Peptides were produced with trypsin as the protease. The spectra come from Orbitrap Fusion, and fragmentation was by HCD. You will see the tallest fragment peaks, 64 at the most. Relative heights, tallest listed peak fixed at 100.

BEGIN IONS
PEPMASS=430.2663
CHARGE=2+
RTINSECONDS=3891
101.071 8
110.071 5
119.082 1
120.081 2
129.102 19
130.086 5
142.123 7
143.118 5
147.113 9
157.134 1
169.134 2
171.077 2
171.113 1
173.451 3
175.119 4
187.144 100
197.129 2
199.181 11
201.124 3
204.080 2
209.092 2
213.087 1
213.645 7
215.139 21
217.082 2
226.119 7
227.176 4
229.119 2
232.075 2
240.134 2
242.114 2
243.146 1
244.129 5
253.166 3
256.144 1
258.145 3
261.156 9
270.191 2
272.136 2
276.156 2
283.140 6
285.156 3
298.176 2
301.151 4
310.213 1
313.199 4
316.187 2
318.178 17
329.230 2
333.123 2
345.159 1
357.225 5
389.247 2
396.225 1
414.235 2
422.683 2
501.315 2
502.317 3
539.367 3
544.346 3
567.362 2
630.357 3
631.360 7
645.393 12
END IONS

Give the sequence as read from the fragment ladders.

The 2+ precursor at m/z 430.2663 corresponds to a neutral mass of 858.518 Da.

y ions, from the C-terminus, starting at water plus a proton (19.018):
y1 147.113: +128.095 = K
y2 261.156: +114.043 = N
y3 318.178: +57.022 = G
y5 544.346: +226.168 = a mass that would fit L/I + L/I
y6 645.393: +101.047 = T
Taking the last y ion from MH+ leaves 214.13 = a gap that may be L/I + T (this step gives no order)

The b-ion series, read from the N-terminus, with a start of 1.007 (one proton):
b2 215.139: +214.132 = a gap that may be L/I + T (this step gives no order)
b3 316.187: +101.048 = T

Combined: <214.132>T<226.168>GNK. These steps give only the mass of each gap.

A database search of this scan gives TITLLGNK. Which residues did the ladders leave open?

- TI: calculated 214.132, observed 214.132
- LL: calculated 226.168, observed 226.168
Calculated mass 858.517 Da; observed 858.518 Da.

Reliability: confident
Annotation: 187.14 (a2), 215.14 (b2), 129.10 (y1-H2O), 318.18 (y3), 645.39 (y6), 199.18 (internal LL-CO), 261.16 (y2), 147.11 (y1), 143.12 (internal LG-CO), 244.13 (y2-NH3), 130.09 (y1-NH3), 301.15 (y3-NH3), 227.18 (internal LL), 544.35 (y5), 285.16 (internal LGN), 298.18 (b3-H2O), 414.24 (y4-NH3), 197.13 (b2-H2O), 316.19 (b3), 171.11 (internal LG), 243.15 (y2-H2O)